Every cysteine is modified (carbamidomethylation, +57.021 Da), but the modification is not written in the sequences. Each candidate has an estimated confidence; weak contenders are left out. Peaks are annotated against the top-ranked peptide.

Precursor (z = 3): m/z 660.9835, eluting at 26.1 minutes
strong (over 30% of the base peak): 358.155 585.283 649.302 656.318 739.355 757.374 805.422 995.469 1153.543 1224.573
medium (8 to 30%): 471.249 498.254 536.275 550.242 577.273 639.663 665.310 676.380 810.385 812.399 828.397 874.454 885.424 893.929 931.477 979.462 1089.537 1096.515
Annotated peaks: 358.155 [b3] | 577.273 [y9^2+] | 585.283 [b5] | 656.318 [b6] | 739.355 [b7-H2O] | 757.374 [b7] | 810.385 [b8-H2O] | 812.399 [y14^2+] | 828.397 [b8] | 885.424 [b9] | 893.929 [y15^2+] | 995.469 [y7] | 1089.537 [y9-CH4SO] | 1096.515 [y8] | 1153.543 [y9] | 1224.573 [y10]
Candidate: GHYLNATAGTCE(me)EM(ox)IKR (prob. 0.20); GHYLNATAGTCE(me)EM(ox)LKR (prob. 0.20); GHYLNATAGTCEE(me)M(ox)IKR (prob. 0.20); GHYLNATAGTCEEM(ox)IK(me)R (prob. 0.20); something unlisted (prob. 0.20)
Observed mass: 1979.929 Da

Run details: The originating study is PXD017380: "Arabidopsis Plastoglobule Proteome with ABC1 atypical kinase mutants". Sample origin: Arabidopsis thaliana. The sample: strain: Col-0; time: 2.5 weeks growth; medium: soil, 16 hour photoperiod. Protease: trypsin. Instrument | Q Exactive.